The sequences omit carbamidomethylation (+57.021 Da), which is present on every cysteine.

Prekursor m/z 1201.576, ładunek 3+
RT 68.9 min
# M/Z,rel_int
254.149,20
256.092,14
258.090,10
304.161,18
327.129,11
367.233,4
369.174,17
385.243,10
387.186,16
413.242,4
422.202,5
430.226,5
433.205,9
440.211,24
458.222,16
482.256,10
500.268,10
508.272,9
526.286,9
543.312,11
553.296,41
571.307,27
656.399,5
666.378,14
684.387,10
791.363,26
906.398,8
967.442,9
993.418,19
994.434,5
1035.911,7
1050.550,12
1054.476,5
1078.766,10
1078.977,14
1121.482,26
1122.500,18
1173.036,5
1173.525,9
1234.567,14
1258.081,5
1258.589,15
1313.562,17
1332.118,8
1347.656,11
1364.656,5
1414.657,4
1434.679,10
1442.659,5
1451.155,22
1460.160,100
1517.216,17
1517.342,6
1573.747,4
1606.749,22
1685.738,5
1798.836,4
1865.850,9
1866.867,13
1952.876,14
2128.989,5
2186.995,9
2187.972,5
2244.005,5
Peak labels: 258.090 -> internal-PC; 304.161 -> y2; 385.243 -> internal-GTLI; 387.186 -> y6-H2O^2; 430.226 -> a5; 433.205 -> y3; 440.211 -> b5-H2O; 458.222 -> b5; 543.312 -> a6; 553.296 -> b6-H2O; 571.307 -> b6; 656.399 -> a7; 666.378 -> b7-H2O; 684.387 -> b7; 791.363 -> y6; 906.398 -> y7; 993.418 -> y8; 1121.482 -> y9; 1122.500 -> y21^2; 1173.036 -> y22^2; 1234.567 -> y10; 1258.081 -> y24^2; 1258.589 -> y24^2 iso1; 1347.656 -> y11; 1434.679 -> y12; 1451.155 -> y27-H2O^2; 1460.160 -> y27^2; 1606.749 -> y14; 1865.850 -> y17; 1866.867 -> y17 iso1; 1952.876 -> y18; 2186.995 -> y20; 2244.005 -> y21
ID: LADGTLIPCFGLTGPHSGSDATSLIQSDCVVEER
How sure: 0.99
Modifications: only the fixed ones; Matched intensity: 67%; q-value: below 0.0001; Protein match: Acyl-CoA dehydrogenase/oxidase N-terminal domain-containing protein (PTTT1_LOCUS48436, A0A8J9SFM7); Residues: 175-208; Taxon: Phaeodactylum tricornutum

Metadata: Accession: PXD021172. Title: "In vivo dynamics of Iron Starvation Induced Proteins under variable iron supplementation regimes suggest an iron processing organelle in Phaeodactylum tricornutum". Taxon: Phaeodactylum tricornutum. The study follows the in vivo localisation of fluorescently tagged iron starvation induced proteins in the diatom Phaeodactylum tricornutum under different iron sources and iron status. A global proteomic analysis compared iron-deficient cells with iron-deficient cells exposed to the siderophore-analogue gallium-desferrichrome (Ga(III)-DFCH) to identify cellular responses to siderophores. The sample: material: cells. Digestion enzyme: trypsin. The instrument used was Q Exactive Plus.